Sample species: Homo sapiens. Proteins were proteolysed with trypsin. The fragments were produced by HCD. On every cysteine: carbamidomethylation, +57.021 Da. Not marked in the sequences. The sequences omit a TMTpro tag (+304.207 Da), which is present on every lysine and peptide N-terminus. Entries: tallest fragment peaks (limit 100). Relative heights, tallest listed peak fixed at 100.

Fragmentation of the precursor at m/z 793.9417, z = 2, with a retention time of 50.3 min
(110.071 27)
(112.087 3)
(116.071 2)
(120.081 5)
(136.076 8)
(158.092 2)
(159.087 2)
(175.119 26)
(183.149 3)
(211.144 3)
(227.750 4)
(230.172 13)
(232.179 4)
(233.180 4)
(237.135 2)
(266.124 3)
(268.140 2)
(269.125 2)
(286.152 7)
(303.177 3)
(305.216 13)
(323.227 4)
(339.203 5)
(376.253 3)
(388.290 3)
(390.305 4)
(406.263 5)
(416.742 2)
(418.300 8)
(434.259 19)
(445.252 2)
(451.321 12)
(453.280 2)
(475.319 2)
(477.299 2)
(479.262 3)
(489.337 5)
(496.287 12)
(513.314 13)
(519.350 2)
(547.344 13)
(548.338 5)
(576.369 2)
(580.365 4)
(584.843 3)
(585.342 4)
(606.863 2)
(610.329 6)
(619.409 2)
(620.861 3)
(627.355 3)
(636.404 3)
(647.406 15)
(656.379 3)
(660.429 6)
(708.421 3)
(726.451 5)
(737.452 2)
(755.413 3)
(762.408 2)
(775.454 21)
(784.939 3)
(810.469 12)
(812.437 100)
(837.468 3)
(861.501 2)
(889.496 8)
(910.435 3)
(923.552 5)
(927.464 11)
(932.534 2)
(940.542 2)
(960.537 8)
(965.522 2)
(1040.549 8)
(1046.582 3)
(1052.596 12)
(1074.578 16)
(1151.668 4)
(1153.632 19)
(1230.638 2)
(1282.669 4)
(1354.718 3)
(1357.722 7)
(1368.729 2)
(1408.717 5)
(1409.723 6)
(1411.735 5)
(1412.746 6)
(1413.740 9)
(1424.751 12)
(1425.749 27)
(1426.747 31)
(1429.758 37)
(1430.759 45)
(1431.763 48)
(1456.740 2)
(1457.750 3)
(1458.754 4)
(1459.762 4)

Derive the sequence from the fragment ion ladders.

The precursor ion at m/z 793.9417 carries charge 2+, so its neutral mass is 1585.869 Da.

Start at 19.018 (water plus a proton) and follow the y series from the C-terminus:
y1 175.119: +156.101 = R
y2 303.177: +128.058 = Q
y4 513.314: +210.137 = tentatively L/I + P, order unknown
y5 627.355: +114.041 = N
y(n) 755.413: +128.058 = tentatively Q, or A + G, order unknown
y(n) 812.437: +57.024 = G
y(n) 927.464: +115.027 = D
y(n) 1040.549: +113.085 = L/I
y(n) 1153.632: +113.083 = L/I
Spacing between the final y ion and MH+: 433.24 = E with the terminal +304.21

b ladder (N-terminus first), start = proton (1.007):
b1 434.259: +433.252 = E with the terminal +304.21
b2 547.344: +113.085 = L/I
b3 660.429: +113.085 = L/I
b4 775.454: +115.025 = D
b(n) 889.496: +114.042 = maybe N, or G + G
b(n) 960.537: +71.041 = A
b(n) 1074.578: +114.041 = N

Given the precursor mass, the b ion at 889.496 and the y ion at 755.413 break bonds that are 57.03 apart: G

Partial sequence: ELLDGGAN<210.137>QR. Mass does not tell L from I, so L stands for either.

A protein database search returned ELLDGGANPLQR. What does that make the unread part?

Gap 210.137 -> PL (210.137)
Total: 1585.875 Da calculated, 1585.869 Da from the precursor.

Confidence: 90%
Interpreted peaks: 112.087 immonium R-NH3; 158.092 y1-NH3+; 175.119 y1+; 286.152 y2-NH3+; 303.177 y2+; 305.216 intact tag; 339.203 int. PLQ; 406.263 a1+; 434.259 b1+; 496.287 y4-NH3+; 513.314 y4+; 519.350 a2+; 547.344 b2+; 610.329 y5-NH3+; 627.355 y5+; 660.429 b3+; 755.413 y7+; 775.454 b4+; 784.939 precursor-H2O++; 812.437 y8+; 861.501 a6+; 889.496 b6+; 910.435 y9-NH3+; 927.464 y9+; 932.534 a7+; 960.537 b7+; 1040.549 y10+; 1046.582 a8+; 1074.578 b8+; 1153.632 y11+